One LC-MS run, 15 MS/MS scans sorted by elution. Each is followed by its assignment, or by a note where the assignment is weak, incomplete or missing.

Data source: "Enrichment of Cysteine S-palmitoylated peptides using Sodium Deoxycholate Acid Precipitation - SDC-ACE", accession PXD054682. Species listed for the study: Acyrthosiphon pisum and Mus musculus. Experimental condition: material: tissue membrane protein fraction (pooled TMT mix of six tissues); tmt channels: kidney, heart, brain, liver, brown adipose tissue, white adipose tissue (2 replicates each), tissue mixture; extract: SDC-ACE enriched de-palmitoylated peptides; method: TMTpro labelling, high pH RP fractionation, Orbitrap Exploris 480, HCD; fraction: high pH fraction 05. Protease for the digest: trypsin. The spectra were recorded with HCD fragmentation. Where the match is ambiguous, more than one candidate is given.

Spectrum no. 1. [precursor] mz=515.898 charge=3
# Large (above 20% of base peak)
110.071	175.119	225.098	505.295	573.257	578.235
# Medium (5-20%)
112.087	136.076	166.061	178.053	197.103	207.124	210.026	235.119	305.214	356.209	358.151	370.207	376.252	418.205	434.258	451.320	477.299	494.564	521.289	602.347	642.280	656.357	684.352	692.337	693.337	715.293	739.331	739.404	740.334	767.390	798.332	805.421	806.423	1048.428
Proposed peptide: (+304.21)-ESYM(+15.99)HC(+57.02)NER
ID confidence: 0.99
Next best: n/a
Ion assignments:
y1 +R: 175.119
y3 +NE: 418.205
y4 +C(+57.02): 578.235
y5 +H: 715.293
y5^2+: 358.151
b1 +(+304.21)-E: 434.258
b2 +S: 521.289
b3 +Y: 684.352
y6-CH4SO: 798.332
y8-CH4SO: 1048.428
b4-CH4SO: 767.390
a3: 656.357
precursor-CH4SO^3+: 494.564
immonium H: 110.071
immonium R-NH3: 112.087
immonium Y: 136.076
intact tag: 305.214

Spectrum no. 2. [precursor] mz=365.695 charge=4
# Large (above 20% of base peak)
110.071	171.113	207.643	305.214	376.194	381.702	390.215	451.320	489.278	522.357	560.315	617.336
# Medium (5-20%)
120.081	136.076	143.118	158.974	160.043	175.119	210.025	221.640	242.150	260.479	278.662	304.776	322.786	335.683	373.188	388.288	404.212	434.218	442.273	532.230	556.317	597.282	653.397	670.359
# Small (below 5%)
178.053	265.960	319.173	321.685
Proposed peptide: (+304.21)-QHGVHYVC(+57.02)R
ID confidence: 0.90
Next best: n/a
Ion assignments:
y1 +R: 175.119
y3 +VC(+57.02): 434.218
y4 +Y: 597.282
immonium H: 110.071
immonium Y: 136.076
intact tag: 305.214

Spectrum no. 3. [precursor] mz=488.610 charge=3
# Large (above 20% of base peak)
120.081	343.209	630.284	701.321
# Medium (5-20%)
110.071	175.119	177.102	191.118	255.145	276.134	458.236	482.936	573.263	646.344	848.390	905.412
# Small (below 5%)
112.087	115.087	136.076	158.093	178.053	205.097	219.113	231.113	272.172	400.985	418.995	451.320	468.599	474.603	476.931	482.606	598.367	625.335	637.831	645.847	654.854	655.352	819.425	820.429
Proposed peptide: (+304.21)-RQGSDRWVR
ID confidence: 0.60
Next best: n/a
Ion assignments:
y1 +R: 175.119
y1-NH3: 158.093
precursor-H2O^3+: 482.606
precursor-NH3^3+: 482.936
immonium R-NH3: 112.087

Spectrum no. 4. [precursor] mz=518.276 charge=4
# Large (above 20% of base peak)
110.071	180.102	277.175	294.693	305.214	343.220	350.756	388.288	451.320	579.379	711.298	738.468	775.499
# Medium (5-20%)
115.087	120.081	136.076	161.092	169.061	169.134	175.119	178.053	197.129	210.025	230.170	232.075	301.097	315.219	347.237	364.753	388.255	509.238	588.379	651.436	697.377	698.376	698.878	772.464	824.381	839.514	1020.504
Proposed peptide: (+304.21)-AC(+57.02)C(+57.02)FARVEPSHK(+304.21)
ID confidence: 0.90
Next best: n/a
Ion assignments:
y1 +K(+304.21): 451.320
y2 +H: 588.379
y2^2+: 294.693
y4 +PS: 772.464
immonium H: 110.071
immonium F: 120.081
intact tag: 305.214

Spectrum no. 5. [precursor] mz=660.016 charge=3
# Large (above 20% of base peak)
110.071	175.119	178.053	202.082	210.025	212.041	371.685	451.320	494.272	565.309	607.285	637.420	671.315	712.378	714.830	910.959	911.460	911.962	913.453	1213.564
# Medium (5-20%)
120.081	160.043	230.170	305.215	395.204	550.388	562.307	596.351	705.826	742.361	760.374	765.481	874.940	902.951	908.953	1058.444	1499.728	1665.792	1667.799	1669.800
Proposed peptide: (+304.21)-RMATC(+57.02)SSDQSVK(+304.21)
ID confidence: 0.90
Next best: n/a
Ion assignments:
y1 +K(+304.21): 451.320
y2 +V: 550.388
y3 +S: 637.420
y4 +Q: 765.481
b8: 1213.564
b8^2+: 607.285
b9^2+ +Q: 671.315
b10^2+ +S: 714.830
y11-H2O: 1499.728
b10-H2O^2+: 705.826
intact tag: 305.215

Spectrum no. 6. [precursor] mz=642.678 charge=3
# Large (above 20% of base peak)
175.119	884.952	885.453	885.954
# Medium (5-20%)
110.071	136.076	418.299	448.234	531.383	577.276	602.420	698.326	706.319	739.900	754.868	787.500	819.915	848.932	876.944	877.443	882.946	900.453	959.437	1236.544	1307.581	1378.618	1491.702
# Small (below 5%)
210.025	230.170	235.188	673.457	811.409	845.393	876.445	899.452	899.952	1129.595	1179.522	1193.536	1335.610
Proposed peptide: (+304.21)-LIAAGGYNREEC(+57.02)LR
ID confidence: 0.99
Next best: n/a
Ion assignments:
y1 +R: 175.119
y3 +C(+57.02)L: 448.234
y4 +E: 577.276
y5 +E: 706.319
y12^2+: 698.326
y13^2+ +I: 754.868
b1 +(+304.21)-L: 418.299
b2 +I: 531.383
b3 +A: 602.420
b4 +A: 673.457
b6 +GG: 787.500
b11^2+: 739.900
b12^2+ +C(+57.02): 819.915
y6-NH3: 845.393
y7-NH3: 959.437
y9-NH3: 1179.522
y10-NH3: 1236.544
y11-NH3: 1307.581
y12-NH3: 1378.618
y13-NH3: 1491.702
b12-NH3^2+: 811.409
immonium Y: 136.076

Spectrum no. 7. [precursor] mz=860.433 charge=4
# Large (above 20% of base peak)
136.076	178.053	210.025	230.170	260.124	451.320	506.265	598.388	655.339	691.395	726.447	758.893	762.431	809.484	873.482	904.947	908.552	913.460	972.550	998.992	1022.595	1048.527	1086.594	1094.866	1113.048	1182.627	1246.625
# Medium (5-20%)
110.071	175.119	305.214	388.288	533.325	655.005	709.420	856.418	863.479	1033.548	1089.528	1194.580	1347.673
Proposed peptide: (+304.21)-IDSAATSTYEVGNPPDYRGQNC(+57.02)MRK(+304.21)
ID confidence: 0.90
Next best: n/a
Ion assignments:
y1 +K(+304.21): 451.320
y9^2+: 758.893
y9^3+: 506.265
y12^2+ +PPD: 913.460
y14^2+ +GN: 998.992
y15^2+ +V: 1048.527
y16^2+ +E: 1113.048
y17^2+ +Y: 1194.580
b2 +(+304.21)-ID: 533.325
b4 +SA: 691.395
b5 +A: 762.431
b6 +T: 863.479
y11-NH3^2+: 856.418
y12-NH3^2+: 904.947
b8-H2O: 1033.548
int ATS: 260.124
immonium Y: 136.076
intact tag: 305.214

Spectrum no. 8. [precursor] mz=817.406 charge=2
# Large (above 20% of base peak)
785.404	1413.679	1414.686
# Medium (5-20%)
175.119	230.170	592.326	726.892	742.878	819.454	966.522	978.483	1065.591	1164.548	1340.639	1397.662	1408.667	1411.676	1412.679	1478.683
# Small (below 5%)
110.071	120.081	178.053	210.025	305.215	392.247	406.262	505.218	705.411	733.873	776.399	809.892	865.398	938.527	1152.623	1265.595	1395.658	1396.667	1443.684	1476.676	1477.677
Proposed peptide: (+304.21)-TGELNFVSC(+57.02)M(+15.99)R
ID confidence: 0.90
Next best: n/a
Ion assignments:
y1 +R: 175.119
b1 +(+304.21)-T: 406.262
b3 +GE: 592.326
b4 +L: 705.411
b5 +N: 819.454
b6 +F: 966.522
b7 +V: 1065.591
b8 +S: 1152.623
y4-CH4SO: 505.218
y7-CH4SO: 865.398
y8-CH4SO: 978.483
y10-CH4SO: 1164.548
a6: 938.527
precursor-CH4SO^2+: 785.404
immonium F: 120.081
intact tag: 305.215

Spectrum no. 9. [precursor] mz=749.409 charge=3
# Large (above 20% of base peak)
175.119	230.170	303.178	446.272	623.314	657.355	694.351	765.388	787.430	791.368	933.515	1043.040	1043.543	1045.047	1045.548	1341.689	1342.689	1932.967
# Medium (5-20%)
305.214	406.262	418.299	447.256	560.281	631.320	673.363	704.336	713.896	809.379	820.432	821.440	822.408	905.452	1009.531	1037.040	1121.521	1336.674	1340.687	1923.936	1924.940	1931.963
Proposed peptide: (+304.21)-TAEK(+304.21)C(+57.02)DLFIQEGAR
ID confidence: 0.99
Next best: n/a
Ion assignments:
y1 +R: 175.119
y3 +GA: 303.178
y5 +QE: 560.281
y6 +I: 673.363
y7 +F: 820.432
y8 +L: 933.515
b1 +(+304.21)-T: 406.262
b6^2+: 657.355
b7^2+ +L: 713.896
b8^2+ +F: 787.430
intact tag: 305.214
y7 isotope: 821.440

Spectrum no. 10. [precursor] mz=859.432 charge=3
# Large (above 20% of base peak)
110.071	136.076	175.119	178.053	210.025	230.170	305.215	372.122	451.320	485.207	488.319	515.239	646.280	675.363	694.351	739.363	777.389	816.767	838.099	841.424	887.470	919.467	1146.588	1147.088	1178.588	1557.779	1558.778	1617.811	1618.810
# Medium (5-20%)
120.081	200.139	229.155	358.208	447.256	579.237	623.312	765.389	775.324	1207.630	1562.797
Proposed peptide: (+304.21)-M(+15.99)ATDPENIIK(+304.21)EMPM(+15.99)C(+57.02)R
ID confidence: 0.55
Next best: n/a
Ion assignments:
y1 +R: 175.119
y4 +PM(+15.99)C(+57.02): 579.237
y12^2+: 919.467
b4: 739.363
y4-CH4SO: 515.239
y5-CH4SO: 646.280
y6-CH4SO: 775.324
y7-CH4SO: 1207.630
y12-CH4SO^2+: 887.470
b4-CH4SO: 675.363
precursor-CH4SO^3+: 838.099
intact tag: 305.215

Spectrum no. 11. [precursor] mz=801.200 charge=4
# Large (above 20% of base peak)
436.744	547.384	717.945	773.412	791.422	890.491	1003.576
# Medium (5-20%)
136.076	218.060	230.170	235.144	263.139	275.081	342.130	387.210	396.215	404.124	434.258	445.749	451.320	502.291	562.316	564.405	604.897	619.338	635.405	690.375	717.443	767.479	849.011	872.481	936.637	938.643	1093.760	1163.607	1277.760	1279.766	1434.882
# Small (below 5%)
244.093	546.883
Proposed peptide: (+304.21)-EQGATVLC(+57.02)GGEVYVPEDPK(+304.21)LK(+304.21)
ID confidence: 0.99
Next best: n/a
Ion assignments:
y1 +K(+304.21): 451.320
y2 +L: 564.405
y4 +PK(+304.21): 1093.760
y4^2+: 547.384
y5^2+ +D: 604.897
y7 +PE: 1434.882
y7^2+: 717.945
y8^2+ +V: 767.479
y9^2+ +Y: 849.011
b1 +(+304.21)-E: 434.258
b2 +Q: 562.316
b3 +G: 619.338
b4 +A: 690.375
b5 +T: 791.422
b6 +V: 890.491
b7 +L: 1003.576
b8 +C(+57.02): 1163.607
b5-H2O: 773.412
b6-H2O: 872.481
int C(+57.02)G: 218.060
int VY-CO: 235.144
int GGE: 244.093
int VY: 263.139
int C(+57.02)GG: 275.081
int PED: 342.130
int C(+57.02)GGE: 404.124
immonium Y: 136.076

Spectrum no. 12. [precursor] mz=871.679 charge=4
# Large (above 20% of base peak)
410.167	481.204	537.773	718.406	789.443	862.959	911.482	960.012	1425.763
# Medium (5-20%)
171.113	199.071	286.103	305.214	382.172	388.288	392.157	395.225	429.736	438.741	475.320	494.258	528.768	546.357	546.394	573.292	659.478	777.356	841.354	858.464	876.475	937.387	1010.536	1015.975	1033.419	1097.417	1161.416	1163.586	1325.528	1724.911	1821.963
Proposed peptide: (+304.21)-AVAGDASESALLK(+304.21)C(+57.02)IEVC(+57.02)C(+57.02)GSVM(+15.99)EM(+15.99)R
ID confidence: 0.90
Next best: n/a
Ion assignments:
y7: 841.354
y9 +C(+57.02)C(+57.02): 1161.416
b2 +(+304.21)-AV: 475.320
b3 +A: 546.357
b5 +GD: 718.406
b6 +A: 789.443
b7 +S: 876.475
b10 +ESA: 1163.586
y7-CH4SO: 777.356
y8-CH4SO: 937.387
y9-CH4SO: 1097.417
y11-CH4SO: 1325.528
b7-H2O: 858.464
intact tag: 305.214

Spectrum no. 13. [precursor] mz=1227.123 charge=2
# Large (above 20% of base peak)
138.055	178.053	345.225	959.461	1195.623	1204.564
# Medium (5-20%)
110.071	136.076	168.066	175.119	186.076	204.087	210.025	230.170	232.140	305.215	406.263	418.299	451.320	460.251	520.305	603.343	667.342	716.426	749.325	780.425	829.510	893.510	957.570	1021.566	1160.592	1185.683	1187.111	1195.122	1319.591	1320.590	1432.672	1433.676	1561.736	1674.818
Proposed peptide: (+304.21)-TNM(+15.99)LLQLDGSTPIC(+57.02)EDIGR
ID confidence: 0.99
Next best: n/a
Ion assignments:
y1 +R: 175.119
y2 +G: 232.140
y3 +I: 345.225
y4 +D: 460.251
y6 +C(+57.02)E: 749.325
y8 +PI: 959.461
y11 +GST: 1204.564
y12 +D: 1319.591
y13 +L: 1432.672
b1 +(+304.21)-T: 406.263
b2 +N: 520.305
b3 +M(+15.99): 667.342
b4 +L: 780.425
b5 +L: 893.510
b6 +Q: 1021.566
b3-CH4SO: 603.343
b4-CH4SO: 716.426
b5-CH4SO: 829.510
b6-CH4SO: 957.570
b8-CH4SO: 1185.683
precursor-CH4SO^2+: 1195.122
intact tag: 305.215
y12 isotope: 1320.590
y13 isotope: 1433.676

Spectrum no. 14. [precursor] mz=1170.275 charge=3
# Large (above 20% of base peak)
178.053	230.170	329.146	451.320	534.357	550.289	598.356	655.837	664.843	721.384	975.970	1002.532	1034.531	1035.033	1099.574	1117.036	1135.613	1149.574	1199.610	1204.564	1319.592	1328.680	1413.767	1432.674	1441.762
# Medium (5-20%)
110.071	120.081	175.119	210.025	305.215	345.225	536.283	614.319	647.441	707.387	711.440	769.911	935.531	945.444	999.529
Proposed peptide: (+304.21)-ERPEAPDQTLPPLNNFSVAEC(+57.02)QLM(+15.99)K(+304.21)
ID confidence: 0.90
Next best: n/a
Ion assignments:
y1 +K(+304.21): 451.320
y2 +M(+15.99): 598.356
y3 +L: 711.440
y5 +C(+57.02)Q: 999.529
y7 +AE: 1199.610
y15^2+: 1034.531
b7: 1099.574
b7^2+: 550.289
b8^2+ +Q: 614.319
b9 +T: 1328.680
b9^2+: 664.843
b10 +L: 1441.762
b10^2+: 721.384
b11^2+ +P: 769.911
y2-CH4SO: 534.357
y3-CH4SO: 647.441
y5-CH4SO: 935.531
y7-CH4SO: 1135.613
y15-CH4SO^2+: 1002.532
b9-H2O^2+: 655.837
a10: 1413.767
int PPLNN: 536.283
immonium F: 120.081
intact tag: 305.215
y15^2+ isotope: 1035.033

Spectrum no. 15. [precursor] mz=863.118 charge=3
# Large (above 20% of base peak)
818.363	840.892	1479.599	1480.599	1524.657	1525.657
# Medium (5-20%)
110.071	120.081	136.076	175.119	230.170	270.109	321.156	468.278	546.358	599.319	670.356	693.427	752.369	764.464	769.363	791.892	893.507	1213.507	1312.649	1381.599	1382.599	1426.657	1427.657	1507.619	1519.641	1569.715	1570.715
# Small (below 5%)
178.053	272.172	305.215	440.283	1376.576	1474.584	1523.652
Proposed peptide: (+304.21)-AVAFAEPDGLPIYIC(+57.02)HQEPR
ID confidence: 0.90
Next best: n/a
Ion assignments:
y1 +R: 175.119
y2 +P: 272.172
y10: 1312.649
b3 +(+304.21)-AVA: 546.358
b4 +F: 693.427
b5 +A: 764.464
b6 +E: 893.507
immonium H: 110.071
immonium F: 120.081
immonium Y: 136.076
intact tag: 305.215